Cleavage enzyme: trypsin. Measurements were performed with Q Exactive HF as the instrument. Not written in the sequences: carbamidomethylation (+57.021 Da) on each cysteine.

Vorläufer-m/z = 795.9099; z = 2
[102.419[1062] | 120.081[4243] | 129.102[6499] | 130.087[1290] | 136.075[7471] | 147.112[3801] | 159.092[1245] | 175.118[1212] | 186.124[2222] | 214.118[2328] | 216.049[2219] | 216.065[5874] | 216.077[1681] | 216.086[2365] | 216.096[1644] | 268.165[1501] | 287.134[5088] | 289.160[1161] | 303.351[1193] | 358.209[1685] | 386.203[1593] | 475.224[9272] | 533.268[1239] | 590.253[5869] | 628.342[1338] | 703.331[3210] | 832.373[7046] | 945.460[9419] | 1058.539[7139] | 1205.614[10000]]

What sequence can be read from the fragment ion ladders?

The precursor has m/z 795.9099 and charge 2+, which gives a neutral mass of 1589.805 Da.

Reading from the C-terminal end, the y series starts at water plus a proton (19.018):
y1 175.118: +156.100 = R
y2 289.160: +114.042 = N
y ion 475.224: +186.064 = possibly W, or A + D, or E + G (order not shown)
y ion 590.253: +115.029 = tentatively D
y ion 703.331: +113.078 = L/I
y ion 832.373: +129.042 = E
y ion 945.460: +113.087 = L/I
y ion 1058.539: +113.079 = L/I
y ion 1205.614: +147.075 = F
Subtract the last y ion from the whole peptide (MH+): 385.20 = a gap of unknown composition

b ladder from the N-terminus, baseline proton = 1.007:
b ion 287.134: +286.127 = a gap of unknown composition
b ion 386.203: +99.069 = V
b ion 533.268: +147.065 = F

The steps fix <gap 286.127>VFLLEL<gap 115.029><gap 186.064>NR, where a mass stands for residues that they leave open. Any L could be I.

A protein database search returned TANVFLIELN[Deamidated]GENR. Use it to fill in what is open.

TAN accounts for the 286.127 gap (calc. 286.128).
N[Deamidated] accounts for the 115.029 gap (calc. 115.027).
GE accounts for the 186.064 gap (calc. 186.064).
Calculated mass 1589.805 Da; observed 1589.805 Da.

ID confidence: 99%
Annotation:
1205.614	y10
945.460	y8
475.224	y4
1058.539	y9
832.373	y7
590.253	y5
287.134	b3
120.081	imm(F)
703.331	y6
214.118	int NV
186.124	int NV-CO
358.209	a4
386.203	b4
628.342	b6-H2O
533.268	b5
175.118	y1
289.160	y2